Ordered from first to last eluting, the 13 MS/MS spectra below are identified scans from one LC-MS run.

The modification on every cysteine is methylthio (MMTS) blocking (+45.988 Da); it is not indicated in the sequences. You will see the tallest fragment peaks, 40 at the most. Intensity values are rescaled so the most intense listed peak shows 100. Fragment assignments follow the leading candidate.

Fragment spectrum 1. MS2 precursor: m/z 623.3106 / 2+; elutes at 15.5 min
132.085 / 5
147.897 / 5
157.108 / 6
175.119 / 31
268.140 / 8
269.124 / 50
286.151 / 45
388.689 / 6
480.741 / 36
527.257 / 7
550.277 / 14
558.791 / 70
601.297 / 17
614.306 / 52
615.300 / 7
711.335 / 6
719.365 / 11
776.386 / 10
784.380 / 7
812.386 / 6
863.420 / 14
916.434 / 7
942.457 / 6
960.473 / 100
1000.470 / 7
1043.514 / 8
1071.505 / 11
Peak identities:
| m/z | ion |
|---|---|
| 960.473 | y10 |
| 558.791 | y11^2 |
| 614.306 | prec-H2O^2 |
| 269.124 | b2-NH3 |
| 286.151 | b2 |
| 480.741 | y10^2 |
| 175.119 | y1 |
| 550.277 | y11-NH3^2 |
| 863.420 | y9 |
| 719.365 | y7 |
| 1071.505 | b11 |
| 776.386 | y8 |
| 268.140 | b2-H2O |
| 1043.514 | a11 |
| 1000.470 | b10 |
| 527.257 | b5 |
| 942.457 | y10-H2O |
| 812.386 | b8 |
| 711.335 | b7 |
| 157.108 | y1-H2O |
Possible identities:
  ERPSGPSTSTAR 99%
PTMs: none
Elemental formula: C49H84N18O20
Cleavages seen: 9 of 11

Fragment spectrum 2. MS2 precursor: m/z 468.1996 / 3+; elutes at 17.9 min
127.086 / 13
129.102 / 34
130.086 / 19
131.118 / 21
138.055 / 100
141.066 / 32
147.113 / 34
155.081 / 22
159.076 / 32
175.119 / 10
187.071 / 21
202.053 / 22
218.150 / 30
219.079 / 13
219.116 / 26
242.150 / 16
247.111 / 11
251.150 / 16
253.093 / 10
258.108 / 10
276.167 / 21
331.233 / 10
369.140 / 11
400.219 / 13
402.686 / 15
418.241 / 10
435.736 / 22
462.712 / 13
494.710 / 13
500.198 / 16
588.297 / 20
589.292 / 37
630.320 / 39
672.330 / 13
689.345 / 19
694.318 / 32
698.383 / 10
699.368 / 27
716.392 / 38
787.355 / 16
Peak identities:
| m/z | ion |
|---|---|
| 589.292 | y5 |
| 159.076 | a2 |
| 276.167 | y2 |
| 187.071 | b2 |
| 787.355 | y7-CH4SO |
| 672.330 | y6-CH4SO |
| 462.712 | y8-CH4SO^2 |
| 494.710 | y8^2 |
| 175.119 | y1 |
Possible identities:
  GEVEHDM(+15.99)PSETR 90%
PTMs: oxidation on M7
Elemental formula: C55H87N17O24S
Cleavages seen: 5 of 11

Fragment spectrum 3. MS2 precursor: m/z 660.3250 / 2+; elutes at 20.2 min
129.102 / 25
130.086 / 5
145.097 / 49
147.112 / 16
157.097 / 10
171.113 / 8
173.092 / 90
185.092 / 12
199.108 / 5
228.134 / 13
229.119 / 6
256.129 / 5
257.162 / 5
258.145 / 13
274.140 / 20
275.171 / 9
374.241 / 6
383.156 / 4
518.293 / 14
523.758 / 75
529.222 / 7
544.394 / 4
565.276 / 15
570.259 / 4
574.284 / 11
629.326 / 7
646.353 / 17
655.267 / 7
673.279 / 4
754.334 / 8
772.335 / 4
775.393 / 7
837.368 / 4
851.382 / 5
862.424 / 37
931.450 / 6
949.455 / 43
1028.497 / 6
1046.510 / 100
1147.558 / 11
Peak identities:
| m/z | ion |
|---|---|
| 1046.510 | y10 |
| 173.092 | b2 |
| 523.758 | y10^2 |
| 145.097 | a2 |
| 949.455 | y9 |
| 862.424 | y8 |
| 129.102 | y1-H2O |
| 274.140 | b3 |
| 646.353 | y6 |
| 147.112 | y1 |
| 565.276 | y11-H2O^2 |
| 518.293 | y5 |
| 228.134 | VQ internal |
| 258.145 | y2-NH3 |
| 185.092 | PS internal |
| 1147.558 | y11 |
| 574.284 | y11^2 |
| 157.097 | PS-CO internal |
| 275.171 | y2 |
| 171.113 | TP-CO internal |
| 529.222 | PSSEQ internal |
| 775.393 | y7 |
| 629.326 | y6-NH3 |
| 931.450 | y9-H2O |
| 1028.497 | y10-H2O |
| 374.241 | y3 |
| 130.086 | y1-NH3 |
| 256.129 | b3-H2O |
| 257.162 | y2-H2O |
| 199.108 | TP internal |
Possible identities:
  TATPSSEQGSVQK 99%
PTMs: none
Elemental formula: C53H90N16O23
Cleavages seen: 10 of 12

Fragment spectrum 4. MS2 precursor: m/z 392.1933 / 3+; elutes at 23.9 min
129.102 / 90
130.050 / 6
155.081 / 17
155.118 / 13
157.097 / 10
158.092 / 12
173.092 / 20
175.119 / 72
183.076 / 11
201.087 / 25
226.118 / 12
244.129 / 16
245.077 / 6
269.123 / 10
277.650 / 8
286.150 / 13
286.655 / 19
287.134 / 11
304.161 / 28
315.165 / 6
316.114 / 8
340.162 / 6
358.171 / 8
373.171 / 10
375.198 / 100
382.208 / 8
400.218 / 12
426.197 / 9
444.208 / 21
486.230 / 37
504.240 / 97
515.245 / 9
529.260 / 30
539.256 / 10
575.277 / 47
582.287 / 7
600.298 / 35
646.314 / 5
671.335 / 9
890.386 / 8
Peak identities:
| m/z | ion |
|---|---|
| 375.198 | y3 |
| 504.240 | y4 |
| 129.102 | a2 |
| 175.119 | y1 |
| 575.277 | y5 |
| 486.230 | y4-H2O |
| 600.298 | b6 |
| 529.260 | b5 |
| 304.161 | y2 |
| 201.087 | EA internal |
| 444.208 | KDEA internal |
| 173.092 | EA-CO internal |
| 244.129 | KD internal |
| 286.150 | y2-H2O |
| 158.092 | y1-NH3 |
| 400.218 | b4 |
| 287.134 | y2-NH3 |
| 183.076 | EA-H2O internal |
| 373.171 | KDE internal |
| 157.097 | b2 |
| 671.335 | b7 |
| 358.171 | y3-NH3 |
| 382.208 | b4-H2O |
| 316.114 | DEA internal |
| 890.386 | y8 |
| 582.287 | b6-H2O |
| 340.162 | y9^3 |
| 245.077 | DE internal |
| 646.314 | y6 |
Possible identities:
  GVKDEAAEAER 99%
PTMs: none
Elemental formula: C47H79N15O20
Cleavages seen: 9 of 10

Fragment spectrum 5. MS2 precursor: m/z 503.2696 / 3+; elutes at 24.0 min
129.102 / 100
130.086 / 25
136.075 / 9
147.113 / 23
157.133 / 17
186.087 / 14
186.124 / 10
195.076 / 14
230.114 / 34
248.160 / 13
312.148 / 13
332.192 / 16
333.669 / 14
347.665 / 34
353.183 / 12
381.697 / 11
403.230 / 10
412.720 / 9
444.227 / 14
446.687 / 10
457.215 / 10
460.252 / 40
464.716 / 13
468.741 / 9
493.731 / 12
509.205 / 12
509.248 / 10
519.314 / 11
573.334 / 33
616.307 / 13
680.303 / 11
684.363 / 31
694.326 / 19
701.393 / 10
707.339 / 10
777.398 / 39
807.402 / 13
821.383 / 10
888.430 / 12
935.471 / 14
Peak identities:
| m/z | ion |
|---|---|
| 129.102 | y1-H2O |
| 460.252 | y5 |
| 347.665 | b7^2 |
| 573.334 | y6 |
| 684.363 | y7-NH3 |
| 130.086 | y1-NH3 |
| 147.113 | y1 |
| 694.326 | b7 |
| 332.192 | y3 |
| 935.471 | b9 |
| 186.087 | NA internal |
| 312.148 | b6^2 |
| 807.402 | b8 |
| 509.248 | b5 |
| 186.124 | b2 |
| 403.230 | y4 |
| 701.393 | y7 |
Possible identities:
  GKEGHNALQIGAGQK 99%
PTMs: none
Elemental formula: C63H106N22O21
Cleavages seen: 10 of 14

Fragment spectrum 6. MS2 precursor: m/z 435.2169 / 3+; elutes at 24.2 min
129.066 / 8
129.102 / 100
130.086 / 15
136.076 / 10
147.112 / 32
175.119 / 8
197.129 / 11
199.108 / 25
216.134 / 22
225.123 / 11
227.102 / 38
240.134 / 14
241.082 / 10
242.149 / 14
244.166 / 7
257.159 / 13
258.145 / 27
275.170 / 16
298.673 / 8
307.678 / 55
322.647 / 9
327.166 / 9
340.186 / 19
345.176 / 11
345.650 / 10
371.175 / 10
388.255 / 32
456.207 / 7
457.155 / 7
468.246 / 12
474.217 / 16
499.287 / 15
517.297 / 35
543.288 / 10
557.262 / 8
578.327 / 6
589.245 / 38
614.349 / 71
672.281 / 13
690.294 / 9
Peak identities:
| m/z | ion |
|---|---|
| 129.102 | y1-H2O |
| 614.349 | y5 |
| 307.678 | y5^2 |
| 589.245 | b5 |
| 227.102 | PE internal |
| 517.297 | y4 |
| 388.255 | y3 |
| 147.112 | y1 |
| 258.145 | y2-NH3 |
| 199.108 | b2-NH3 |
| 216.134 | b2 |
| 340.186 | PEL internal |
| 474.217 | b4 |
| 275.170 | y2 |
| 499.287 | y4-H2O |
| 130.086 | y1-NH3 |
| 242.149 | LQ internal |
| 257.159 | y2-H2O |
| 672.281 | b6-H2O |
| 468.246 | PELQ internal |
| 345.176 | b3 |
| 345.650 | b6^2 |
| 327.166 | b3-H2O |
| 690.294 | b6 |
| 298.673 | y5-H2O^2 |
| 456.207 | b4-H2O |
Possible identities:
  SKEEDTPELQK 99%
PTMs: none
Elemental formula: C54H90N14O23
Cleavages seen: 9 of 10

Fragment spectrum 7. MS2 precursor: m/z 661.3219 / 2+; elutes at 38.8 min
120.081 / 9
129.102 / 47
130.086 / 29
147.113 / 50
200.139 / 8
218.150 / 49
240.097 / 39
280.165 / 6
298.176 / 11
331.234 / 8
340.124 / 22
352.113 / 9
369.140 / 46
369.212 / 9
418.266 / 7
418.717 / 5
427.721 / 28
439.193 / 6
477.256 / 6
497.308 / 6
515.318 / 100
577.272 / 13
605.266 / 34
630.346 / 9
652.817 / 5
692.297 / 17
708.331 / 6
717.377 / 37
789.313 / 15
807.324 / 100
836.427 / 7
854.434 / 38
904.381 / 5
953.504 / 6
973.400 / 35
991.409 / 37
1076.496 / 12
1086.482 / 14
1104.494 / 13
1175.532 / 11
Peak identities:
| m/z | ion |
|---|---|
| 515.318 | y5 |
| 807.324 | b7 |
| 147.113 | y1 |
| 218.150 | y2 |
| 129.102 | y1-H2O |
| 369.140 | b3 |
| 240.097 | b2 |
| 854.434 | y8 |
| 717.377 | y7 |
| 991.409 | b9 |
| 973.400 | b9-H2O |
| 605.266 | b5 |
| 130.086 | y1-NH3 |
| 427.721 | y8^2 |
| 340.124 | HSD internal |
| 692.297 | b6 |
| 789.313 | b7-H2O |
| 1086.482 | b10-H2O |
| 1104.494 | b10 |
| 577.272 | a5 |
| 1076.496 | a10 |
| 298.176 | PSL internal |
| 1175.532 | b11 |
| 369.212 | PSLA internal |
| 352.113 | b3-NH3 |
| 630.346 | y6 |
| 331.234 | y3 |
| 200.139 | y2-H2O |
| 836.427 | y8-H2O |
| 418.266 | y4 |
| 280.165 | PSL-H2O internal |
| 953.504 | y9 |
| 439.193 | VHSD internal |
| 477.256 | y9^2 |
| 497.308 | y5-H2O |
| 904.381 | b8 |
| 418.717 | y8-H2O^2 |
Possible identities:
  (-17.03)-QQEVHSDPSLAK 99%
PTMs: cyclisation to pyroglutamate on the N-terminus
Elemental formula: C56H88N16O21
Cleavages seen: 10 of 11

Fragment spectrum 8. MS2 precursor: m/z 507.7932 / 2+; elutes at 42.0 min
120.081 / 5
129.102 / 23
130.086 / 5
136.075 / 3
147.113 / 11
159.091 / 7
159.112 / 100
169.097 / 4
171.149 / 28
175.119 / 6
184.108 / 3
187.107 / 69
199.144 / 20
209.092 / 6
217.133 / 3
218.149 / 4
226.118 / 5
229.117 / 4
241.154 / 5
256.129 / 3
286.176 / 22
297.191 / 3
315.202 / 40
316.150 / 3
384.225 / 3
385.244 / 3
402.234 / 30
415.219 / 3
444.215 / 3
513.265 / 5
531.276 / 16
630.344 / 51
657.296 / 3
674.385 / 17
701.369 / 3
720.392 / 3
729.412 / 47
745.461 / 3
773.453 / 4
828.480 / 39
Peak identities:
| m/z | ion |
|---|---|
| 159.112 | a2 |
| 187.107 | b2 |
| 630.344 | y6 |
| 729.412 | y7 |
| 315.202 | y3 |
| 828.480 | y8 |
| 402.234 | y4 |
| 171.149 | VV-CO internal |
| 129.102 | y1-H2O |
| 286.176 | b3 |
| 199.144 | VV internal |
| 531.276 | y5 |
| 147.113 | y1 |
| 130.086 | y1-NH3 |
| 513.265 | y5-H2O |
| 229.117 | VE internal |
| 218.149 | y2 |
| 169.097 | b2-H2O |
| 297.191 | y3-H2O |
| 385.244 | b4 |
| 415.219 | VVES internal |
| 316.150 | VES internal |
| 384.225 | y4-H2O |
| 256.129 | SPA internal |
Possible identities:
  SVVVVESPAK 99%
PTMs: none
Elemental formula: C45H79N11O15
Cleavages seen: 8 of 9

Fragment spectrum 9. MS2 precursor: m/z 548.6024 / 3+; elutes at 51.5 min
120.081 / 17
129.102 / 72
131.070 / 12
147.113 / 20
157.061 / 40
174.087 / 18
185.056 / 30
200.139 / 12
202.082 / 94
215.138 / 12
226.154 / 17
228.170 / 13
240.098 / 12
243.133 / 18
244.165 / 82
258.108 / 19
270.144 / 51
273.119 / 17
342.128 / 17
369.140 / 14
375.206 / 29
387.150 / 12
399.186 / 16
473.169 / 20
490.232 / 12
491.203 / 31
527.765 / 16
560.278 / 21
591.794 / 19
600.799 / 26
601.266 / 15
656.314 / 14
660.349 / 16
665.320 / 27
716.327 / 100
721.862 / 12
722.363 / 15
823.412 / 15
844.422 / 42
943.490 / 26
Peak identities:
| m/z | ion |
|---|---|
| 716.327 | y6 |
| 202.082 | b2 |
| 244.165 | y2 |
| 129.102 | y1-H2O |
| 844.422 | y7 |
| 185.056 | b2-NH3 |
| 375.206 | y3 |
| 665.320 | y11^2 |
| 943.490 | y8 |
| 600.799 | y10^2 |
| 473.169 | PEDM internal |
| 147.113 | y1 |
| 591.794 | y10-H2O^2 |
| 258.108 | EQ internal |
| 174.087 | a2 |
| 243.133 | LE internal |
| 226.154 | y2-H2O |
| 342.128 | PED internal |
| 527.765 | y9-NH3^2 |
| 722.363 | y12^2 13C |
| 601.266 | y5-H2O |
| 369.140 | EEQ-H2O internal |
| 656.314 | y11-H2O^2 |
| 228.170 | VK internal |
| 240.098 | EQ-H2O internal |
| 215.138 | LE-CO internal |
| 387.150 | EEQ internal |
| 490.232 | y4 |
| 721.862 | y12^2 |
Possible identities:
  SNLEEQVKPEDMPK 99%
PTMs: none
Elemental formula: C69H114N18O26S
Cleavages seen: 10 of 13

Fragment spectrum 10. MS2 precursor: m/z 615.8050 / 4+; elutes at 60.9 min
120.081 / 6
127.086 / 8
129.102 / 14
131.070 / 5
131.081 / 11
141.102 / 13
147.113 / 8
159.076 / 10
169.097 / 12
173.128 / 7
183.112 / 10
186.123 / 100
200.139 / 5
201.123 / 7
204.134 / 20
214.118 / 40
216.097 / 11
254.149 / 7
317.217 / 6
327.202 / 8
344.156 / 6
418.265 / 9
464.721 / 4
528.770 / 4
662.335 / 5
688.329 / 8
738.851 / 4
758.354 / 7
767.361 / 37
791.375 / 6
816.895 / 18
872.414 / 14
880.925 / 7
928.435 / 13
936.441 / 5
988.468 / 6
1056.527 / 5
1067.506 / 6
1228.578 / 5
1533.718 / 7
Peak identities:
| m/z | ion |
|---|---|
| 186.123 | a2 |
| 214.118 | b2 |
| 767.361 | y14^2 |
| 204.134 | y2 |
| 816.895 | y15^2 |
| 129.102 | y1-H2O |
| 872.414 | y16-NH3^2 |
| 928.435 | y8 |
| 216.097 | SQ internal |
| 131.081 | SA-CO internal |
| 159.076 | SA internal |
| 418.265 | y4 |
| 688.329 | y12^2 |
| 147.113 | y1 |
| 327.202 | b3 |
| 201.123 | y4-NH3^2 |
| 880.925 | y16^2 |
| 758.354 | y14-H2O^2 |
| 1533.718 | y14 |
| 791.375 | y7 |
| 988.468 | y18^2 |
| 120.081 | imm. F |
| 344.156 | SQQ internal |
| 1067.506 | y20^2 |
| 317.217 | y3 |
| 1228.578 | y11 |
| 1056.527 | y9 |
| 936.441 | y17-NH3^2 |
| 662.335 | y6 |
| 464.721 | y8^2 |
| 738.851 | y13^2 |
| 528.770 | y9^2 |
Possible identities:
  NVISASQQVGTFGDKHEEDTLGK 99%
PTMs: none
Elemental formula: C104H166N30O39
Cleavages seen: 17 of 22

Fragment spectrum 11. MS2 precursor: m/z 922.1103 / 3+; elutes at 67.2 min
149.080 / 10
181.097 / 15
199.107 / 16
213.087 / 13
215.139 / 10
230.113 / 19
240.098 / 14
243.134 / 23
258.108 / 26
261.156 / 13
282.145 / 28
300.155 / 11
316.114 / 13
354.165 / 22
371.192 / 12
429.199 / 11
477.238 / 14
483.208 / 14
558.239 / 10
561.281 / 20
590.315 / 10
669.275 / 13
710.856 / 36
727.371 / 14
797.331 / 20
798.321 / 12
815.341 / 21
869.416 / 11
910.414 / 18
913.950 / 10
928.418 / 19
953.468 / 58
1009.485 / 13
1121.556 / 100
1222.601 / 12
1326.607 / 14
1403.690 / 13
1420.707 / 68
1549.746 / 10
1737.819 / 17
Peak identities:
| m/z | ion |
|---|---|
| 1121.556 | y10 |
| 1420.707 | y13 |
| 953.468 | y8 |
| 710.856 | y13^2 |
| 282.145 | GEI-H2O internal |
| 258.108 | b2 |
| 243.134 | EL internal |
| 354.165 | b3-NH3 |
| 815.341 | b7 |
| 797.331 | b7-H2O |
| 561.281 | y10^2 |
| 928.418 | b8 |
| 230.113 | a2 |
| 910.414 | b8-H2O |
| 1737.819 | y16 |
| 199.107 | PT internal |
| 181.097 | PT-H2O internal |
| 477.238 | y8^2 |
| 483.208 | b4-NH3 |
| 240.098 | b2-H2O |
| 1326.607 | b12-H2O |
| 727.371 | y6 |
| 316.114 | EEG internal |
| 261.156 | y2 |
| 1403.690 | y13-NH3 |
| 669.275 | b6-NH3 |
| 1009.485 | b9-H2O |
| 798.321 | b7-NH3 |
| 1222.601 | y11 |
| 371.192 | b3 |
| 869.416 | y16^2 |
| 429.199 | LEEG internal |
| 300.155 | GEI internal |
| 215.139 | EL-CO internal |
| 590.315 | y5 |
| 1549.746 | y14 |
Possible identities:
  QELEEGEIVSTEPTTPAPEHSLENK 99%
PTMs: none
Elemental formula: C117H186N30O47
Cleavages seen: 13 of 24

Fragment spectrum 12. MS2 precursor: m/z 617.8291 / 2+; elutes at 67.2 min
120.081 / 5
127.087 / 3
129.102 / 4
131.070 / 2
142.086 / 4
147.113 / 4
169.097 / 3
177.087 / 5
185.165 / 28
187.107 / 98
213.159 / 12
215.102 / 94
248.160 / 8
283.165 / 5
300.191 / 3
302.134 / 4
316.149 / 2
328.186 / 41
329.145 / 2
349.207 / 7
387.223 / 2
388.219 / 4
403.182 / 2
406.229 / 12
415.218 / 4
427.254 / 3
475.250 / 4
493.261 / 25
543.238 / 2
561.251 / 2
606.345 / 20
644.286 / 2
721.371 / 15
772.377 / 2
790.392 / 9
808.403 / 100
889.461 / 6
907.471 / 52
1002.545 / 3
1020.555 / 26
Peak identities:
| m/z | ion |
|---|---|
| 808.403 | y8 |
| 187.107 | a2 |
| 215.102 | b2 |
| 907.471 | y9 |
| 328.186 | b3 |
| 185.165 | VL-CO internal |
| 1020.555 | y10 |
| 493.261 | y5 |
| 606.345 | y6 |
| 721.371 | y7 |
| 406.229 | y4 |
| 213.159 | VL internal |
| 790.392 | y8-H2O |
| 248.160 | y2 |
| 349.207 | y3 |
| 889.461 | y9-H2O |
| 415.218 | LVSD internal |
| 147.113 | y1 |
| 302.134 | VSD internal |
| 475.250 | y5-H2O |
| 388.219 | y4-H2O |
| 129.102 | y1-H2O |
| 427.254 | b4 |
| 1002.545 | y10-H2O |
| 300.191 | a3 |
| 316.149 | SDI internal |
| 403.182 | SDIS internal |
Possible identities:
  DVLVSDISGTTK 99%
PTMs: none
Elemental formula: C52H91N13O21
Cleavages seen: 10 of 11

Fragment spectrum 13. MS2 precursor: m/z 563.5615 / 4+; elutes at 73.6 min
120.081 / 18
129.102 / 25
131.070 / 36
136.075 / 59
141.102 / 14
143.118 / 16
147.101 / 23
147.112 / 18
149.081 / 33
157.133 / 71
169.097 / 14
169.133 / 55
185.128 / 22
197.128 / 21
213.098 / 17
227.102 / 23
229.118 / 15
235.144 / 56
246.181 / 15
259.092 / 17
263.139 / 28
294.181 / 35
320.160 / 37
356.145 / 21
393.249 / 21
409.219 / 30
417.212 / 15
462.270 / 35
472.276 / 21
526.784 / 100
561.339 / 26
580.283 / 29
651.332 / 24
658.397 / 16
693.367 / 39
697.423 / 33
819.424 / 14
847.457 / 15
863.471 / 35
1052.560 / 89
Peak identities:
| m/z | ion |
|---|---|
| 526.784 | y9^2 |
| 1052.560 | y9 |
| 157.133 | a2 |
| 294.181 | PPV internal |
| 462.270 | PAPPV internal |
| 697.423 | y6 |
| 561.339 | PAPPVV internal |
| 129.102 | y1-H2O |
| 651.332 | PPVVEE internal |
| 185.128 | b2 |
| 472.276 | y4 |
| 356.145 | EEP internal |
| 393.249 | PPVV internal |
| 147.112 | y1 |
| 246.181 | y2 |
Possible identities:
  ALPAPPVVEEPVPEEPKPEVK 90%
PTMs: none
Elemental formula: C104H167N23O32
Cleavages seen: 6 of 20

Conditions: The sample analysed here came from Marchantia polymorpha. Proteins were proteolysed with trypsin. MS instrument: Orbitrap Exploris 480 | fragmentation: HCD.